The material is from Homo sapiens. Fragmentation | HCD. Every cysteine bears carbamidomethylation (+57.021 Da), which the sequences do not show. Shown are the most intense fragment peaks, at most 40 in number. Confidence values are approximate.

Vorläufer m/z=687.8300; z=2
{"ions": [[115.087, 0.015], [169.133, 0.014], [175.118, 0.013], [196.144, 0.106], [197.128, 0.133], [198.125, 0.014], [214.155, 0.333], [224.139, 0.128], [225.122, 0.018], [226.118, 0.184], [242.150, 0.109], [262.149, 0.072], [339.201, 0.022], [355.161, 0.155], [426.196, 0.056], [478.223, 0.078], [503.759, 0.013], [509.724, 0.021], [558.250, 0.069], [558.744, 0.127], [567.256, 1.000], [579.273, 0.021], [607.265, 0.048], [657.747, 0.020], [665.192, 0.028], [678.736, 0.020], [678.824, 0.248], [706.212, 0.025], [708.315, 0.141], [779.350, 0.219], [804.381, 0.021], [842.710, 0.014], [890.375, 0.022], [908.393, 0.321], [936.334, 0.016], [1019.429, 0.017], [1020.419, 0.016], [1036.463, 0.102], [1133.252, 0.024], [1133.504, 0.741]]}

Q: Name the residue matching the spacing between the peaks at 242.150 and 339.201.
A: Peak-to-peak difference 97.051; matches proline (P), residue mass 97.053.

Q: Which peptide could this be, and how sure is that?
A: QLPQEATESESR
How sure: high

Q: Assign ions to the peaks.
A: 175.118 y1, 198.125 int. PQ-CO, 214.155 a2, 224.139 b2-H2O, 225.122 b2-NH3, 226.118 int. PQ, 242.150 b2, 262.149 y2, 339.201 b3, 355.161 int. PQE, 426.196 int. PQEA, 478.223 y4, 509.724 y9-H2O 2+, 558.250 y10-H2O 2+, 558.744 y10-NH3 2+, 567.256 y10 2+, 579.273 b5-NH3, 607.265 y5, 678.824 precursor-H2O 2+, 708.315 y6, 779.350 y7, 890.375 y8-H2O, 908.393 y8, 1019.429 y9-NH3, 1036.463 y9, 1133.504 y10

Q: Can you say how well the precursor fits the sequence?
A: The calculated value is m/z 687.8284, and the resulting error is +2.3 ppm.

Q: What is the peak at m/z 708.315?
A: You are looking at y6 at m/z 708.315, which corresponds to the last 6 residues (TESESR), charge 1+.

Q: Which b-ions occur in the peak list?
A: b2 and b3.

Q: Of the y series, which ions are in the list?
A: y1, y2, y4, y5, y6, y7, y8, y9 and y10.